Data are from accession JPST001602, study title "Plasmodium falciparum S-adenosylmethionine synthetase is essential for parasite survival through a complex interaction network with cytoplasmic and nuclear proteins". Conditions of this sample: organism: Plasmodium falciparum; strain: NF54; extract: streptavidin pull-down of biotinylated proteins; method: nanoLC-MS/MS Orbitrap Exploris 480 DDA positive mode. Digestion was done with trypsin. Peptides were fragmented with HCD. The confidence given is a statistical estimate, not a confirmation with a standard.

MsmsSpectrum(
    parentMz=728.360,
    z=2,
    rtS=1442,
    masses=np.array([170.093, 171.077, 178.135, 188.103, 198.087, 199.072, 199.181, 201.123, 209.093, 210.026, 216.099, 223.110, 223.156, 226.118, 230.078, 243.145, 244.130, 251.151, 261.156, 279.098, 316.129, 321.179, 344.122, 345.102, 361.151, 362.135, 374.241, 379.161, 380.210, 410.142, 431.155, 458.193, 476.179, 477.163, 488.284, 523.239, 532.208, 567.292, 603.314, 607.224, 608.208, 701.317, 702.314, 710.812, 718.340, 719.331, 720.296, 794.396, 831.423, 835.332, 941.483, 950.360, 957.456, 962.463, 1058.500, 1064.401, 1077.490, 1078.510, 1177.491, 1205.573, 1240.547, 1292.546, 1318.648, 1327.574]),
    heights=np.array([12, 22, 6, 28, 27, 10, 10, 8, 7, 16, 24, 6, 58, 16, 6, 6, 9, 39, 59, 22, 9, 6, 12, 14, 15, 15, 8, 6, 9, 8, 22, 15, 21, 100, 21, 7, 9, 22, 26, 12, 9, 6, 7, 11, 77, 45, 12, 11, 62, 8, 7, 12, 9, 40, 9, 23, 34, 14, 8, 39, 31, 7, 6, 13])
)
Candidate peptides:
1. HIFTYGTLSDSSK (prob. 99%)
Chemical formula: C65H98N16O22; Backbone bonds with an ion: 7 of 12; Observed mass: 1454.705 Da; Order not shown by the fragments: G6-L8, S9-D10, S11-K13
Assigned peaks: 223.156 (a2+), 251.151 (b2+), 321.179 (y3+), 380.210 (b3-H2O+), 523.239 (y5+), 794.396 (y8+), 957.456 (y9+), 1058.500 (y10+), 1205.573 (y11+), 1318.648 (y12+)
Looks chimeric with: QSYDMIDDNINK (2+), giving 216.099 (b2+), 261.156 (y2+), 374.241 (y3+), 379.161 (b3+), 488.284 (y4+), 603.314 (y5+), 718.340 (y6+), 831.423 (y7+), 962.463 (y8+), 1077.490 (y9+)